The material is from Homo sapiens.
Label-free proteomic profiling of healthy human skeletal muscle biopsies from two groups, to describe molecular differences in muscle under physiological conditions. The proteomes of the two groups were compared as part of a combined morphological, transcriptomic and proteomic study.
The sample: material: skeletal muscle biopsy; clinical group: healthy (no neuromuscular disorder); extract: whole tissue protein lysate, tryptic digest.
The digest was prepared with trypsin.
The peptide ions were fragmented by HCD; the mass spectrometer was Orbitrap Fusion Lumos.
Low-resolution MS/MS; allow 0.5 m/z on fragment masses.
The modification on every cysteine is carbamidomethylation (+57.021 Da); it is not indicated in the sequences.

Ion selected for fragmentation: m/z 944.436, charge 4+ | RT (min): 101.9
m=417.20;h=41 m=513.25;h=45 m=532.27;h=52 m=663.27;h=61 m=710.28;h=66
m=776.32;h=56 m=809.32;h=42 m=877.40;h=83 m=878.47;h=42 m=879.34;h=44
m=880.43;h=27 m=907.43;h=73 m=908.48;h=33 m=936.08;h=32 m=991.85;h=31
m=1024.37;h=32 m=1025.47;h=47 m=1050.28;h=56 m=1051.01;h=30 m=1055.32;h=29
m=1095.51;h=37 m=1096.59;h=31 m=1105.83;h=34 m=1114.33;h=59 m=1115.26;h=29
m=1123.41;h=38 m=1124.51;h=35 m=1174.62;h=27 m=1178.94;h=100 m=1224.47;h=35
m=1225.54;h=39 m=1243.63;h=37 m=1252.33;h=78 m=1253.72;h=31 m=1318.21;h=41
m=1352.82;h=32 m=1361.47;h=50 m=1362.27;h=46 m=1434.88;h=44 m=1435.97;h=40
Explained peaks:
y3 417.20
y4 532.27
y5 663.27
y6 776.32
y7 877.40
y8 1024.37
y9 1095.51
y10 1224.47
y17++ 1050.28
y18++ 1114.33
y19++ 1178.94
y20++ 1252.33
y22++ 1361.47
y23++ 1434.88
b9 907.43
b11-H2O 1123.41
b12-H3PO4 1174.62
b8-H3PO4 or b13++ 710.28
y7 iso1 878.47
b9 iso1 908.48
y9 iso1 1096.59
Interpretation: RAGGANS(+79.97)NVFSMFEQTQIQEFKEAFTIMDQNR
Match probability: 85%
Mods: phosphorylation on S7; Molecular formula: C159H245N46O55PS2; Calculated mass: 3773.6967 Da; Matched intensity: 61%; Organism: Homo sapiens; Neutral mass: 3773.715 Da; Order not shown by the fragments: R1-V9, S11-M12, T16-K22, Q30-R32